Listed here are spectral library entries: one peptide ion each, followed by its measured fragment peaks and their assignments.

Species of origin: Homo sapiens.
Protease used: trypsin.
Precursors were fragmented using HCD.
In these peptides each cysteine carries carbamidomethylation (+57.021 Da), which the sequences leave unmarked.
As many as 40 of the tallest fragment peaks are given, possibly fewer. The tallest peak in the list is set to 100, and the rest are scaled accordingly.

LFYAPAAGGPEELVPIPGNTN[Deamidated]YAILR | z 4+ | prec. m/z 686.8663
<peak mz="120.081" i="44"/> <imm. F>
<peak mz="136.076" i="37"/> <imm. Y>
<peak mz="155.081" i="22"/> <internal GP>
<peak mz="175.119" i="20"/> <y1>
<peak mz="183.149" i="62"/> <internal PI-28>
<peak mz="197.128" i="12"/> <internal VP>
<peak mz="211.144" i="21"/> <internal PI>
<peak mz="227.102" i="13"/> <internal PE>
<peak mz="233.164" i="42"/> <a2>
<peak mz="261.159" i="45"/> <b2>
<peak mz="269.124" i="23"/> <internal PGN>
<peak mz="288.203" i="12"/> <y2>
<peak mz="356.145" i="18"/> <internal PEE>
<peak mz="370.171" i="10"/> <internal PGNT>
<peak mz="401.287" i="12"/> <y3>
<peak mz="424.221" i="28"/> <b3>
<peak mz="469.228" i="10"/> <internal PEEL>
<peak mz="472.324" i="36"/> <y4>
<peak mz="485.198" i="17"/> <internal PGNTN[Deamidated]>
<peak mz="495.260" i="16"/> <b4>
<peak mz="551.288" i="19"/> <y10-18^2+>
<peak mz="551.784" i="21"/> <y10-17^2+>
<peak mz="560.292" i="67"/> <y10^2+>
<peak mz="580.271" i="14"/>
<peak mz="635.387" i="100"/> <y5>
<peak mz="663.351" i="9"/> <b6>
<peak mz="709.314" i="36"/>
<peak mz="734.386" i="11"/> <b7>
<peak mz="750.414" i="45"/> <y6>
<peak mz="822.398" i="18"/>
<peak mz="848.429" i="11"/> <b9>
<peak mz="851.463" i="15"/> <y7>
<peak mz="921.466" i="11"/>
<peak mz="965.505" i="12"/> <y8>
<peak mz="1022.525" i="30"/> <y9>
<peak mz="1101.568" i="11"/> <y10-18>
<peak mz="1102.560" i="13"/> <y10-17>
<peak mz="1119.578" i="72"/> <y10>
<peak mz="1203.567" i="16"/> <b12>
<peak mz="1329.714" i="10"/> <y12>
Confidence: almost certain

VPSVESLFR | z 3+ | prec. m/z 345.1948
<peak mz="120.081" i="16"/> <imm. F>
<peak mz="155.118" i="5"/>
<peak mz="157.098" i="38"/> <internal PS-28>
<peak mz="158.092" i="8"/> <y1-17>
<peak mz="159.113" i="26"/> <internal SV-28>
<peak mz="167.082" i="25"/> <internal PS-18>
<peak mz="169.134" i="8"/> <a2>
<peak mz="175.120" i="30"/> <y1>
<peak mz="185.093" i="39"/> <internal PS>
<peak mz="187.108" i="6"/> <internal SV>
<peak mz="190.098" i="7"/>
<peak mz="196.109" i="5"/>
<peak mz="197.129" i="5"/> <b2>
<peak mz="238.156" i="6"/>
<peak mz="261.158" i="11"/> <internal LF>
<peak mz="266.151" i="27"/> <b3-18>
<peak mz="275.156" i="25"/>
<peak mz="284.161" i="39"/> <b3>
<peak mz="293.166" i="9"/>
<peak mz="300.165" i="9"/>
<peak mz="305.161" i="14"/> <y2-17>
<peak mz="306.168" i="5"/>
<peak mz="322.188" i="100"/> <y2>
<peak mz="333.695" i="4"/>
<peak mz="413.210" i="4"/>
<peak mz="458.750" i="17"/> <y8-18^2+>
<peak mz="504.294" i="11"/> <y4-18>
<peak mz="522.306" i="7"/> <y4>
<peak mz="567.316" i="10"/>
<peak mz="585.320" i="5"/>
<peak mz="615.326" i="18"/>
<peak mz="633.337" i="66"/> <y5-18>
<peak mz="651.347" i="8"/> <y5>
<peak mz="714.399" i="7"/>
<peak mz="732.406" i="68"/> <y6-18>
<peak mz="750.413" i="10"/> <y6>
<peak mz="801.430" i="16"/>
<peak mz="819.438" i="89"/> <y7-18>
<peak mz="829.425" i="5"/>
<peak mz="837.450" i="11"/> <y7>
Confidence: almost certain

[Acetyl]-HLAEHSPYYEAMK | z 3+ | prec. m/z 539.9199
<peak mz="120.081" i="26"/>
<peak mz="129.103" i="90"/> <y1-18>
<peak mz="130.087" i="41"/> <y1-17>
<peak mz="136.076" i="34"/> <imm. Y>
<peak mz="143.082" i="25"/>
<peak mz="147.113" i="57"/> <y1>
<peak mz="157.134" i="45"/>
<peak mz="166.053" i="38"/>
<peak mz="175.119" i="28"/>
<peak mz="180.088" i="100"/>
<peak mz="185.129" i="41"/>
<peak mz="187.108" i="28"/>
<peak mz="215.103" i="23"/>
<peak mz="226.155" i="20"/>
<peak mz="233.129" i="22"/>
<peak mz="278.153" i="19"/> <y2>
<peak mz="301.662" i="26"/>
<peak mz="315.659" i="51"/> <b5^2+>
<peak mz="359.175" i="18"/> <b6^2+>
<peak mz="451.212" i="32"/> <y7^2+>
<peak mz="476.226" i="24"/>
<peak mz="489.233" i="23"/> <b8^2+>
<peak mz="493.252" i="55"/>
<peak mz="528.242" i="19"/>
<peak mz="613.287" i="18"/>
<peak mz="624.264" i="20"/> <y5-17>
<peak mz="626.282" i="19"/> <b10-18^2+>
<peak mz="641.296" i="32"/> <y5>
<peak mz="654.284" i="19"/> <y11-18^2+>
<peak mz="717.343" i="20"/> <b6>
<peak mz="719.399" i="22"/>
<peak mz="750.416" i="24"/>
<peak mz="793.389" i="35"/>
<peak mz="794.391" i="58"/>
<peak mz="804.358" i="32"/> <y6>
<peak mz="866.463" i="23"/>
<peak mz="892.456" i="21"/>
<peak mz="893.459" i="57"/>
<peak mz="901.414" i="55"/> <y7>
<peak mz="937.502" i="29"/>
Confidence: highly likely

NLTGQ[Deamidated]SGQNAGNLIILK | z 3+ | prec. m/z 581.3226
<peak mz="120.081" i="8"/>
<peak mz="129.103" i="14"/> <y1-18>
<peak mz="130.087" i="13"/> <y1-17>
<peak mz="147.113" i="31"/> <y1>
<peak mz="155.118" i="10"/>
<peak mz="158.093" i="7"/> <internal GQ-28>
<peak mz="159.077" i="8"/> <internal TG>
<peak mz="159.092" i="6"/>
<peak mz="183.113" i="17"/>
<peak mz="186.088" i="13"/> <internal GQ>
<peak mz="200.140" i="100"/> <a2>
<peak mz="201.124" i="7"/>
<peak mz="227.176" i="7"/> <internal LI>
<peak mz="228.135" i="45"/> <b2>
<peak mz="243.109" i="5"/> <internal QN>
<peak mz="248.161" i="8"/>
<peak mz="260.197" i="34"/> <y2>
<peak mz="273.120" i="7"/> <internal SGQ>
<peak mz="283.105" i="8"/>
<peak mz="285.156" i="12"/> <internal GNL>
<peak mz="288.119" i="7"/> <internal TGQ[Deamidated]>
<peak mz="329.182" i="12"/> <b3>
<peak mz="361.244" i="7"/>
<peak mz="373.282" i="40"/> <y3>
<peak mz="376.188" i="5"/>
<peak mz="398.241" i="15"/> <internal GNLI>
<peak mz="486.367" i="23"/> <y4>
<peak mz="511.328" i="10"/>
<peak mz="515.247" i="11"/> <b5>
<peak mz="599.450" i="10"/> <y5>
<peak mz="644.287" i="6"/>
<peak mz="703.332" i="5"/>
<peak mz="713.495" i="17"/> <y6>
<peak mz="745.317" i="6"/>
<peak mz="770.515" i="83"/> <y7>
<peak mz="787.365" i="8"/> <b8>
<peak mz="841.551" i="28"/> <y8>
<peak mz="901.400" i="8"/> <b9>
<peak mz="938.563" i="5"/> <y9-17>
<peak mz="955.596" i="28"/> <y9>
Confidence: highly likely